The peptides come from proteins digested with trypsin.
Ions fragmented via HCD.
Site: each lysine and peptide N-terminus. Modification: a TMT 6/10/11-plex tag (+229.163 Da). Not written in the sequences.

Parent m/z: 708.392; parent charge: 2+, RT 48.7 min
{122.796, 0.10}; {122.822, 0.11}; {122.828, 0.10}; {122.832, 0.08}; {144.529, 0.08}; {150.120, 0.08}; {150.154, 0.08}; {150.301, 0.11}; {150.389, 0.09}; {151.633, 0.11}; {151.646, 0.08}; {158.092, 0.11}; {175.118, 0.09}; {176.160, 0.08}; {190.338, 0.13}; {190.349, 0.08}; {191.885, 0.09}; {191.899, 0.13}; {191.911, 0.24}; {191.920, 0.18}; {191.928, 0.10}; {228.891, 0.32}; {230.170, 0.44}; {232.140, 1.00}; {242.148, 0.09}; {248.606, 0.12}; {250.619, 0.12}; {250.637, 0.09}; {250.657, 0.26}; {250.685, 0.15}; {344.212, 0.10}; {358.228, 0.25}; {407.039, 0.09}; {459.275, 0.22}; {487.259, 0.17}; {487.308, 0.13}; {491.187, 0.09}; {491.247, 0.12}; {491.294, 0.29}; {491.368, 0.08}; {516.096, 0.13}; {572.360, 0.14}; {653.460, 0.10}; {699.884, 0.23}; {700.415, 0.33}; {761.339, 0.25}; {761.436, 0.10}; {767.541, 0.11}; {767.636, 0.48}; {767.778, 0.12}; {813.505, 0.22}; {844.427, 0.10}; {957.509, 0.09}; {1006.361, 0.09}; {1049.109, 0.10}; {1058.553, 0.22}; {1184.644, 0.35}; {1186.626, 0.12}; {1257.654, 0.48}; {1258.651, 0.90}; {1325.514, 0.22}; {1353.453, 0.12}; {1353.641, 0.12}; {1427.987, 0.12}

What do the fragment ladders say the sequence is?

The precursor appears at m/z 708.392 with charge 2+; its neutral mass is 1414.769 Da.

y series, C-terminal residue first, counted from water plus a proton (19.018):
y1 175.118: +156.100 = R
y2 232.140: +57.022 = G
y? 844.427: +612.287 = a gap of unknown composition
y? 957.509: +113.082 = L/I
y? 1058.553: +101.044 = T
Between the last y ion and the whole peptide (MH+): 357.22 = Q with the terminal +229.16

b series, read from the N-terminus, starting from a proton (1.007):
b1 358.228: +357.221 = Q with the terminal +229.16
b2 459.275: +101.047 = T
b3 572.360: +113.085 = L/I
b4 700.415: +128.055 = Q
b5 813.505: +113.090 = L/I
b? 1184.644: +371.139 = a gap of unknown composition
Step from the last b ion to MH+ less water: 213.12 = a gap that may be G + R, or N + V (this step gives no order)

Together the steps give QTLQL<371.139>GR, with each open stretch written as its mass. L is written for L/I.

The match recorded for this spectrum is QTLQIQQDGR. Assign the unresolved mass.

371.139: QQD, 371.144 by calculation
The whole peptide comes to 1414.773 Da, against 1414.769 measured.

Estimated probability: 99%
Explained peaks: [(175.118, "y1"), (232.140, "y2"), (844.427, "y7"), (957.509, "y8"), (1058.553, "y9"), (358.228, "b1"), (459.275, "b2"), (572.360, "b3"), (700.415, "b4"), (813.505, "b5"), (1184.644, "b8"), (158.092, "y1-NH3"), (699.884, "precursor-NH3++"), (230.170, "whole tag")]